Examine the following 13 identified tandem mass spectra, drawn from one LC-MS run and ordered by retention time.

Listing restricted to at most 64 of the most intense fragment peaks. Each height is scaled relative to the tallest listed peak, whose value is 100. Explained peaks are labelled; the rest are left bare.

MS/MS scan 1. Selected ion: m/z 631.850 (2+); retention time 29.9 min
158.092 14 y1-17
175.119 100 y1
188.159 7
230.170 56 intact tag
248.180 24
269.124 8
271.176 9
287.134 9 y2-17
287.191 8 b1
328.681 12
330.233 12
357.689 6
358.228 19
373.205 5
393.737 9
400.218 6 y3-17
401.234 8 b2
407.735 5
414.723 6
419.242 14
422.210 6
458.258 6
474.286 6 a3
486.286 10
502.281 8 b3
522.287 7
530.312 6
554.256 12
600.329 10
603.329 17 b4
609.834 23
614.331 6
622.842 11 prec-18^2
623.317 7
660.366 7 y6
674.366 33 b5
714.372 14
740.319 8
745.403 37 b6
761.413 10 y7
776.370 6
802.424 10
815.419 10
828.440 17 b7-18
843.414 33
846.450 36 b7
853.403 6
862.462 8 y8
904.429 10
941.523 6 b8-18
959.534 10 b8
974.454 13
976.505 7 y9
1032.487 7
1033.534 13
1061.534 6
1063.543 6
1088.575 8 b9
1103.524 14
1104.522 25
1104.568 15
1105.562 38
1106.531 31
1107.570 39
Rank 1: [TMT6plex]-GNTTAATLER - 0.99
Another precursor seems to contribute: [TMT6plex]-QQNNEMLR (2+, m/z 631.33): y3 (419.242) | b2 (486.286) | b3 (600.329) | b4 (714.372) | y6 (776.370) | b5 (843.414) | y7 (904.429) | b6 (974.454)

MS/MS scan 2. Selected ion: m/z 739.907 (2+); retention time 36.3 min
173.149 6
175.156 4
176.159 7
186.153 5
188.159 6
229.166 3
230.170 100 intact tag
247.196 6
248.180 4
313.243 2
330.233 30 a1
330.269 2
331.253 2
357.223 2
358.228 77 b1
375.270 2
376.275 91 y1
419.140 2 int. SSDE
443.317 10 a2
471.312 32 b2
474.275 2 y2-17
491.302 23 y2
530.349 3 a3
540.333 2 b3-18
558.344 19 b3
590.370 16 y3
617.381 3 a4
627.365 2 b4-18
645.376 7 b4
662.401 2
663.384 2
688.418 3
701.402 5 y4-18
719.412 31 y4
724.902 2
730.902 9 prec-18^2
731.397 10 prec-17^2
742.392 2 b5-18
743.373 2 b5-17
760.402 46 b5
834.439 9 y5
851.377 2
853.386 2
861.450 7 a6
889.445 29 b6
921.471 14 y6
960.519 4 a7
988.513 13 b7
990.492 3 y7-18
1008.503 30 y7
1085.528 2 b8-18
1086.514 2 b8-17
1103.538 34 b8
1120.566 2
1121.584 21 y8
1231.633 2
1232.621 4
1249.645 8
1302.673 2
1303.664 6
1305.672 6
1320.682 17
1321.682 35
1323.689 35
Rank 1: [TMT6plex]-QLSSDEVDK[TMT6plex] - 0.99

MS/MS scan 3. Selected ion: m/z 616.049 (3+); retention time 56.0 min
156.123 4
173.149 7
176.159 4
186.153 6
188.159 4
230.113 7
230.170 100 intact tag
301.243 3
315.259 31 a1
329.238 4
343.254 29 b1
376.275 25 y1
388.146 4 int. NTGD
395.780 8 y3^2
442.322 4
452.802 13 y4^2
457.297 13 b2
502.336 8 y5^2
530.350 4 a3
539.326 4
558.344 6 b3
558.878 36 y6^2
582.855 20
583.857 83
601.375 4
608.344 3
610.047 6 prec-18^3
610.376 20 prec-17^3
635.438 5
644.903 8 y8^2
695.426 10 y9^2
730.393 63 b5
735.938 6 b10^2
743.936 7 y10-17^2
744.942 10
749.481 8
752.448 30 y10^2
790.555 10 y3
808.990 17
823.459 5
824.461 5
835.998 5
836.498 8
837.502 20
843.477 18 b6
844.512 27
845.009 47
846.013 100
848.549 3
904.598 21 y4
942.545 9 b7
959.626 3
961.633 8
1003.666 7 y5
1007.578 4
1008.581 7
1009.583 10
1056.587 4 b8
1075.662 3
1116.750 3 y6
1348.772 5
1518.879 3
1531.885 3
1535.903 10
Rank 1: [TMT6plex]-INTGDLVNGK[TMT6plex]K[TMT6plex] - 0.99

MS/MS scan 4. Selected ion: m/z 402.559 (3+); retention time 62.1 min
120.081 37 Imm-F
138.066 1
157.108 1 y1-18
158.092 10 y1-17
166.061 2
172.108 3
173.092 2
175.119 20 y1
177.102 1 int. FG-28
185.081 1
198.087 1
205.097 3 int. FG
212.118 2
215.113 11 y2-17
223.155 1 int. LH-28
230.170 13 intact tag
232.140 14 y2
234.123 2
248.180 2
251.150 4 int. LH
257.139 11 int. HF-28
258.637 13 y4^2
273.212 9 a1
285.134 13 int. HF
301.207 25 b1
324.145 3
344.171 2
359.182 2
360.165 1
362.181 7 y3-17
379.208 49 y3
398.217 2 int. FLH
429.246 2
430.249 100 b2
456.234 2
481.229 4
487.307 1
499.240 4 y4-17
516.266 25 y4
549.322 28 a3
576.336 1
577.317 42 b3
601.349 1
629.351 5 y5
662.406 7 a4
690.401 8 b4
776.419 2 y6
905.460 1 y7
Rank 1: [TMT6plex]-AEFLHFGR - 0.99

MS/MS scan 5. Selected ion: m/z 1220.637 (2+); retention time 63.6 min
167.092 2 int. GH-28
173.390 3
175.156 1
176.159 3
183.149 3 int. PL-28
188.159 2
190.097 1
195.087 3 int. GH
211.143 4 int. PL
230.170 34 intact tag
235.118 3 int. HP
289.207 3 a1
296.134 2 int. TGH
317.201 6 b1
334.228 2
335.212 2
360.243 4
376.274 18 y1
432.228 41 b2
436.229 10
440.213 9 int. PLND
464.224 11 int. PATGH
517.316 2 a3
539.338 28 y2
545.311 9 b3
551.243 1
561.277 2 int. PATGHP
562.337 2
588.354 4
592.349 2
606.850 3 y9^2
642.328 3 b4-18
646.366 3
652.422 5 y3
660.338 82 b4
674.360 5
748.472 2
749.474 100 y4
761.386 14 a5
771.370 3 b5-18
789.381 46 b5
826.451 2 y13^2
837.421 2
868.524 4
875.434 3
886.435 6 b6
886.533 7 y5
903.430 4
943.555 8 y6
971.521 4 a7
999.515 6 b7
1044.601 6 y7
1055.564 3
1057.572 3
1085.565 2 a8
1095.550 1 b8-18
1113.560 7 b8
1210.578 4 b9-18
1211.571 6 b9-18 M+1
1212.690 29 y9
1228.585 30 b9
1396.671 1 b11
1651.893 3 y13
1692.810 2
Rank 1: [TMT6plex]-SDLDEPLNDPATGHPIYK[TMT6plex] - 0.99

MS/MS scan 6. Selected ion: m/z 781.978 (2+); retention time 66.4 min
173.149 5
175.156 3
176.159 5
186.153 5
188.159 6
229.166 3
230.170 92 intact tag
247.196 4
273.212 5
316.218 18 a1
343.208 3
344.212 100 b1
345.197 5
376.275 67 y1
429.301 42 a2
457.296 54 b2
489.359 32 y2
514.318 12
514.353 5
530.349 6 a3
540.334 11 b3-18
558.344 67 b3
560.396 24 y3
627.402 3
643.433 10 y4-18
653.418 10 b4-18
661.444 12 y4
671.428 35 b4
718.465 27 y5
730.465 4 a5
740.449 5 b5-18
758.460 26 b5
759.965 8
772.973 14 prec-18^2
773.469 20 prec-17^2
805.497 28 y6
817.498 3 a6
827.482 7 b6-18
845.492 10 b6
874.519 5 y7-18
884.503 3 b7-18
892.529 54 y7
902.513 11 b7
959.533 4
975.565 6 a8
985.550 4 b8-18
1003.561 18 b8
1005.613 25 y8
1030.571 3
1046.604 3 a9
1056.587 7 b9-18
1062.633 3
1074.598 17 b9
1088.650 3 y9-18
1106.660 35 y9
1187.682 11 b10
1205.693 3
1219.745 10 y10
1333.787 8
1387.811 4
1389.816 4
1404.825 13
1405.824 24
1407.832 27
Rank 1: [TMT6plex]-NITLSSGTALK[TMT6plex] - 0.99

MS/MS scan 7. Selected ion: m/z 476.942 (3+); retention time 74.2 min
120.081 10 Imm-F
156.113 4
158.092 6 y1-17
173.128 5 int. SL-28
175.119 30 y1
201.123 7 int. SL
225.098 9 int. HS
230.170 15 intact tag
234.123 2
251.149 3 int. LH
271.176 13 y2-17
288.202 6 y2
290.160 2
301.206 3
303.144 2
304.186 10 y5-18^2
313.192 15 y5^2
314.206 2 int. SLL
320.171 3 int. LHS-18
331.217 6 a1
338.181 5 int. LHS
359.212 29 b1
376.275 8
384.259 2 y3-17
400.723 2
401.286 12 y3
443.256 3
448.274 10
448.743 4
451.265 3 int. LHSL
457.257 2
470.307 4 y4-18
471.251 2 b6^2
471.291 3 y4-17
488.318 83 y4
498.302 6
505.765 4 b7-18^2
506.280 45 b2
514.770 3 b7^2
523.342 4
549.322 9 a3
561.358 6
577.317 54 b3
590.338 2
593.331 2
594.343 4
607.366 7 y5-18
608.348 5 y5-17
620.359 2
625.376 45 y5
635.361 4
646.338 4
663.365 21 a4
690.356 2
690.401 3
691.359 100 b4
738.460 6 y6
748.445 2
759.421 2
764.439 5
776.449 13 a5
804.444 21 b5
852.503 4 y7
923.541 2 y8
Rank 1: [TMT6plex]-EFANLHSLLR - 0.99

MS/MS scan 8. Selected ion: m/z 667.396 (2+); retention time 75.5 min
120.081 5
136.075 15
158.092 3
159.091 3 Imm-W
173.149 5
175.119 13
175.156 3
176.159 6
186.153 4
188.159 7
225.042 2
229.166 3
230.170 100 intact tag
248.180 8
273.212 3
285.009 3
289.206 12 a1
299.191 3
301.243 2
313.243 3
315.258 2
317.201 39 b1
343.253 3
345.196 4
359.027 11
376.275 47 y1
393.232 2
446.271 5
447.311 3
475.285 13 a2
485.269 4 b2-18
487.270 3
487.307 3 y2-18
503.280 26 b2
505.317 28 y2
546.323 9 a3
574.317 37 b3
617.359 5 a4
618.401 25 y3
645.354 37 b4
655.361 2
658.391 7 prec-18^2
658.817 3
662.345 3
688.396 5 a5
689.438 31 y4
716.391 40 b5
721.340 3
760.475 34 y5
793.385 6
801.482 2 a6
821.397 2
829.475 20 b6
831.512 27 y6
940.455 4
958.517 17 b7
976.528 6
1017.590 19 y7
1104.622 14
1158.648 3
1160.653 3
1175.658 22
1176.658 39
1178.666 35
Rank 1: [TMT6plex]-SWAAALEK[TMT6plex] - 0.99

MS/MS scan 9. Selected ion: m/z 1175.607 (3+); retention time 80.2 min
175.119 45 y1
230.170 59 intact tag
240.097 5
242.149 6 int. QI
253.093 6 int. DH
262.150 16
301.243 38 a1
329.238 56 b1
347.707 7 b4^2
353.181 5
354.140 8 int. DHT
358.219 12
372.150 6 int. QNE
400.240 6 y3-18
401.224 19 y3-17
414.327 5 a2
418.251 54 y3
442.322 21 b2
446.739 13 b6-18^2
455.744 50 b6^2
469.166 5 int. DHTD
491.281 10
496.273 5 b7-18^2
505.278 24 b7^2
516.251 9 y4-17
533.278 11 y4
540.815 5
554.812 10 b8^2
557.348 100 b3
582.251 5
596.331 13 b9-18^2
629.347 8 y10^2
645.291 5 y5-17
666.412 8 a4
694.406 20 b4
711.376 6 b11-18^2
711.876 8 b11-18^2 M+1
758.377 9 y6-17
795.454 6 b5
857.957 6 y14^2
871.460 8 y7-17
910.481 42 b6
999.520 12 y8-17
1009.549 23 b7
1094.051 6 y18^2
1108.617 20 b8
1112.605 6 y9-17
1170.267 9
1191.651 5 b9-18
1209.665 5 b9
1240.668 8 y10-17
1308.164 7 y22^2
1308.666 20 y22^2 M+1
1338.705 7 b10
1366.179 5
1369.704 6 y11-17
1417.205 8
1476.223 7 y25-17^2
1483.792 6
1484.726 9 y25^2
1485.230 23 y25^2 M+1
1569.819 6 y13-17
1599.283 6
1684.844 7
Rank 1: [TMT6plex]-VIDHTDVVTETQNEQSLEQIQLLEDSRR - 0.99

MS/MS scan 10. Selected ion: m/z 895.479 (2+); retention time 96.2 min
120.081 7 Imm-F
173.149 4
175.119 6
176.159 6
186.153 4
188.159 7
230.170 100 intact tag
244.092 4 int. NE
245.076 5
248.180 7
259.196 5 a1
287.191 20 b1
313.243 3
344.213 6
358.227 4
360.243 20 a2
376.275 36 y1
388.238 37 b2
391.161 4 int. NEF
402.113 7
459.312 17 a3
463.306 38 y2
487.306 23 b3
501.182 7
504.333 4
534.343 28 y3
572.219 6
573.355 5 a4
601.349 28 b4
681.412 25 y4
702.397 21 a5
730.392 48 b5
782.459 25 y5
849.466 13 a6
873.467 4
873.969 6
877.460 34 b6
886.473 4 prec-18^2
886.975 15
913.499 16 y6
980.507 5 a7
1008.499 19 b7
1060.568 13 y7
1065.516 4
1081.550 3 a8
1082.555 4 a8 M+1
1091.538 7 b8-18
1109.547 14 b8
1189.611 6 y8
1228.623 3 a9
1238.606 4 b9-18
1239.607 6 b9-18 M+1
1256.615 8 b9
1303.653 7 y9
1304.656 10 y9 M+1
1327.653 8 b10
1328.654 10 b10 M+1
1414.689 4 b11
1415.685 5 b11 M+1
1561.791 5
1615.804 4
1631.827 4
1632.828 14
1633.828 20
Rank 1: [TMT6plex]-GTVNEFMTFASK[TMT6plex] - 0.99

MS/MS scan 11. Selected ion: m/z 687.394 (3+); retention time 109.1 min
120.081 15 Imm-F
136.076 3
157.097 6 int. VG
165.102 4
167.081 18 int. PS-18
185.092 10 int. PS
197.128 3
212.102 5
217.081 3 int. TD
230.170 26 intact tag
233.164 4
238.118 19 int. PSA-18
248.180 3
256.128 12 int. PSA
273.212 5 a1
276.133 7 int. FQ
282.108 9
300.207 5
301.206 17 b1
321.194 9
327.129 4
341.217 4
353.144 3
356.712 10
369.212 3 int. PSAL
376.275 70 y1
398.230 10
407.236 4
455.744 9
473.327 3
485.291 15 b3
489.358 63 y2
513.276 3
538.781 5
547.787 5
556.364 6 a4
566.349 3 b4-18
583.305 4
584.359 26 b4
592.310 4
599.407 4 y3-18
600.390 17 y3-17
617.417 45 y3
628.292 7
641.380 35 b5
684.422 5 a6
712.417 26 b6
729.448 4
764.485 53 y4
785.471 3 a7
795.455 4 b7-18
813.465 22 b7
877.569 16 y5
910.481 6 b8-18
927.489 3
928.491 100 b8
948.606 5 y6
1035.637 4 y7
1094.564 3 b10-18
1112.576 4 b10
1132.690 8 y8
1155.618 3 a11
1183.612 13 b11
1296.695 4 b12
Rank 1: [TMT6plex]-APSVGATDPSALFQLK[TMT6plex] - 0.99

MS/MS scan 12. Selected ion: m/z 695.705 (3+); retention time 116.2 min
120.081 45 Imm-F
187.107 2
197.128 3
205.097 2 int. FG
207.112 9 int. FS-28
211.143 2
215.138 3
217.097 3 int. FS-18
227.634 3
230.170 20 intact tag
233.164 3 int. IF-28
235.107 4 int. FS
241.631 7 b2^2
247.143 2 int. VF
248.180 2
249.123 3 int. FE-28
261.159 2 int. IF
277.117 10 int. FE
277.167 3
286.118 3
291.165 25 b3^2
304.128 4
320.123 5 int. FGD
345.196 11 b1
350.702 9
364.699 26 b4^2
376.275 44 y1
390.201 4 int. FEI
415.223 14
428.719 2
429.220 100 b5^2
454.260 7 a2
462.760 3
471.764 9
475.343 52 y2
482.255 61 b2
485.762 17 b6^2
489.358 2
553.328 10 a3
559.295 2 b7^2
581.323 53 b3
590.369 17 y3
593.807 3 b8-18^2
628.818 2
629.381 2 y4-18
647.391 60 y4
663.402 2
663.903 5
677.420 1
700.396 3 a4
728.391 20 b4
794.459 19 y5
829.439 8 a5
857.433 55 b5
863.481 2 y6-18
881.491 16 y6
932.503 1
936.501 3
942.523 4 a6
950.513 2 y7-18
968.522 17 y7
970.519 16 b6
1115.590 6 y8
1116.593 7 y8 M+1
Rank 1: [TMT6plex]-DHVFEIFSSFGDVK[TMT6plex] - 0.99

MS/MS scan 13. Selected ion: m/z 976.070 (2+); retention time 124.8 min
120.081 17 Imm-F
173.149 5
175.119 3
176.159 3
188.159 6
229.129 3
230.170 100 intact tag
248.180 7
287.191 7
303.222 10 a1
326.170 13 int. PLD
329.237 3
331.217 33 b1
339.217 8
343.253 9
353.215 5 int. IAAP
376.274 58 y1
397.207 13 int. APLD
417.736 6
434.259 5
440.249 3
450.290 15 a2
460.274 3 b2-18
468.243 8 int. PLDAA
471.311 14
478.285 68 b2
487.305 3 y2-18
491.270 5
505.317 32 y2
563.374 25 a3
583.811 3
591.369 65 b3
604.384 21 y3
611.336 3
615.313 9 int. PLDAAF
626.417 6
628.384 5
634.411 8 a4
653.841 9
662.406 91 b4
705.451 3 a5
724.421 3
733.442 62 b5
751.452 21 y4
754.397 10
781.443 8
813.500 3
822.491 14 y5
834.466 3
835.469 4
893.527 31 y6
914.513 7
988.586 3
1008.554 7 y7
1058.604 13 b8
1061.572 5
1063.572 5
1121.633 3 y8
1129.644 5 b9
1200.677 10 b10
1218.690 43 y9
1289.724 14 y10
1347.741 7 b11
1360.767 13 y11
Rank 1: [TMT6plex]-TFIAAPLDAAFVEK[TMT6plex] - 0.99

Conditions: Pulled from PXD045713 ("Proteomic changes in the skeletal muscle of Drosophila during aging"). The analysed material came from Drosophila melanogaster. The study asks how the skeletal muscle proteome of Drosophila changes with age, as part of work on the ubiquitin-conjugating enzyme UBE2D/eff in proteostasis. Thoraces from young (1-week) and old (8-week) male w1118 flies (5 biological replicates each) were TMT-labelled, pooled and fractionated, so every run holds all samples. Sample details: run type: fraction series; strain: w1118; material: thorax (skeletal muscle), male; mixed conditions: age 1 week and 8 weeks; fraction: 3. Protein digestion was performed with trypsin. Mass spectrometer: Orbitrap Fusion. Fragmentation method: HCD.